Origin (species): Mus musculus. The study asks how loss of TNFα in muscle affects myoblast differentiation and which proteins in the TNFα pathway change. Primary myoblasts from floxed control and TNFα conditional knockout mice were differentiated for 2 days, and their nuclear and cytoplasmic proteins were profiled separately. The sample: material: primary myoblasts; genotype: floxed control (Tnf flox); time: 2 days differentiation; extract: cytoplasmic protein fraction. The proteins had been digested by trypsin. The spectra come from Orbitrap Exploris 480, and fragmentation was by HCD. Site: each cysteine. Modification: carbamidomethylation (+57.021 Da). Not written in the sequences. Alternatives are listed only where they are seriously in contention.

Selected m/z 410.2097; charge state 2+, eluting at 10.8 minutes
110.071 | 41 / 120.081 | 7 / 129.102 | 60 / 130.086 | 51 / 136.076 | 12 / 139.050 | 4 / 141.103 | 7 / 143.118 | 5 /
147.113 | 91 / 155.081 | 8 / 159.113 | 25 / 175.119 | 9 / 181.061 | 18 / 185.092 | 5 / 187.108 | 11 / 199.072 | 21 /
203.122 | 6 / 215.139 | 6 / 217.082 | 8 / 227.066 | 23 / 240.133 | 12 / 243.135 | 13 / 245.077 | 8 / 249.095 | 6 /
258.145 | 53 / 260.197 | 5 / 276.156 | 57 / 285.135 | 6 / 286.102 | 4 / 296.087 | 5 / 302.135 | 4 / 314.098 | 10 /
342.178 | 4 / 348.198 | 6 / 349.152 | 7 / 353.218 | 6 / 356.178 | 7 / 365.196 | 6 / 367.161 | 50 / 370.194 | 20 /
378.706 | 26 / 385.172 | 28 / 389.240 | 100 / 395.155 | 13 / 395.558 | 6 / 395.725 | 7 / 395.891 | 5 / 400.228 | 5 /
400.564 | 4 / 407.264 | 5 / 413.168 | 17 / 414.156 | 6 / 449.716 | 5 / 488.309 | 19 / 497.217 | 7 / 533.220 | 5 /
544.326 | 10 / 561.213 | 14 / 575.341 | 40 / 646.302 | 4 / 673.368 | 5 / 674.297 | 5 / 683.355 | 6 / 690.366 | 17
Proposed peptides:
- EDSVIEK, firm
PTMs: none | Molecular formula: C34H58N8O15 | Matched intensity: 57% | Bonds covered: 6 of 6 | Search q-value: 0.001 | From protein: Mitochondrial proton/calcium exchanger protein (Letm1, Q9Z2I0) | Protein positions: 115-121 | Taxon: Mus musculus | Measured neutral mass: 818.405 Da | Stretches of unproven order: none
Peak assignments:
110.071 | 41 [?] / 120.081 | 7 [?] / 129.102 | 60 [y1-H2O+] / 130.086 | 51 [y1-NH3+] / 136.076 | 12 [?] / 139.050 | 4 [?] / 141.103 | 7 [?] / 143.118 | 5 [?] /
147.113 | 91 [y1+] / 155.081 | 8 [?] / 159.113 | 25 [int. SV-CO] / 175.119 | 9 [?] / 181.061 | 18 [?] / 185.092 | 5 [?] / 187.108 | 11 [int. SV] / 199.072 | 21 [?] /
203.122 | 6 [?] / 215.139 | 6 [int. IE-CO] / 217.082 | 8 [a2+] / 227.066 | 23 [b2-H2O+] / 240.133 | 12 [?] / 243.135 | 13 [int. IE] / 245.077 | 8 [b2+] / 249.095 | 6 [?] /
258.145 | 53 [y2-H2O+] / 260.197 | 5 [?] / 276.156 | 57 [y2+] / 285.135 | 6 [?] / 286.102 | 4 [?] / 296.087 | 5 [?] / 302.135 | 4 [int. DSV] / 314.098 | 10 [b3-H2O+] /
342.178 | 4 [?] / 348.198 | 6 [?] / 349.152 | 7 [?] / 353.218 | 6 [?] / 356.178 | 7 [?] / 365.196 | 6 [?] / 367.161 | 50 [?] / 370.194 | 20 [?] /
378.706 | 26 [?] / 385.172 | 28 [?] / 389.240 | 100 [y3+] / 395.155 | 13 [?] / 395.558 | 6 [?] / 395.725 | 7 [?] / 395.891 | 5 [?] / 400.228 | 5 [?] /
400.564 | 4 [?] / 407.264 | 5 [?] / 413.168 | 17 [b4-H2O+] / 414.156 | 6 [?] / 449.716 | 5 [?] / 488.309 | 19 [y4+] / 497.217 | 7 [?] / 533.220 | 5 [?] /
544.326 | 10 [?] / 561.213 | 14 [?] / 575.341 | 40 [y5+] / 646.302 | 4 [?] / 673.368 | 5 [?] / 674.297 | 5 [?] / 683.355 | 6 [?] / 690.366 | 17 [y6+]